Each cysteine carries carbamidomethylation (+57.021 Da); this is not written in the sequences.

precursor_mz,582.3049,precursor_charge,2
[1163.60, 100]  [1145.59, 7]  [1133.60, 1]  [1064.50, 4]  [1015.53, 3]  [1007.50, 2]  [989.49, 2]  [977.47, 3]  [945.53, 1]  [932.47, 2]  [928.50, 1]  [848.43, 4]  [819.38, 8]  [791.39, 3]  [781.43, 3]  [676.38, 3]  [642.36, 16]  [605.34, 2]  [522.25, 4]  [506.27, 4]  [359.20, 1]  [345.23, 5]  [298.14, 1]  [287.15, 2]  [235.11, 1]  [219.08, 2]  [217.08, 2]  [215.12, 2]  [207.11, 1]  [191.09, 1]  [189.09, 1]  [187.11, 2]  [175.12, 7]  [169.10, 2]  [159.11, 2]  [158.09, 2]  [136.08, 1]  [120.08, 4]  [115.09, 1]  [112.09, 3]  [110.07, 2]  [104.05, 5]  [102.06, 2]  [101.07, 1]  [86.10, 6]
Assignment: MSFRPAEIGR (confidence 99%)
PTMs: none | Error: +3.0 ppm | Explained intensity: 79% | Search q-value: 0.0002 | Protein match: Dihydroorotase (pyrC, A0ABY3ZA97) | Precursor neutral mass: 1162.595 Da | Residues whose order the peaks leave open: M1-S2, F3-R4, P5-E7
Fragment annotation:
mz,ion
1163.60,parent
642.36,y6
819.38,b7
175.12,y1
86.10,Imm-L/I
345.23,y3
104.05,Imm-M
120.08,Imm-F
522.25,b4
791.39,a7
781.43,y7-NH3
112.09,Imm-R-NH3
1015.53,y9-NH3
989.49,b9
158.09,y1-NH3
102.06,Imm-E
215.12,y2-NH3
932.47,b8
219.08,b2
928.50,y8-NH3
298.14,int(PAE)
945.53,y8
191.09,a2

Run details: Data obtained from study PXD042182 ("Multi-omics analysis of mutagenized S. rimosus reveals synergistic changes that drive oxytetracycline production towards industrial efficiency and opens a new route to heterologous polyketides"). The material is from Streptomyces rimosus subsp. rimosus. Recorded for this sample: material: cells. The digestion used trypsin. The instrument in this experiment was Q Exactive HF. Multiply charged fragments may be listed at their singly charged m/z, since the data were charge-deconvoluted.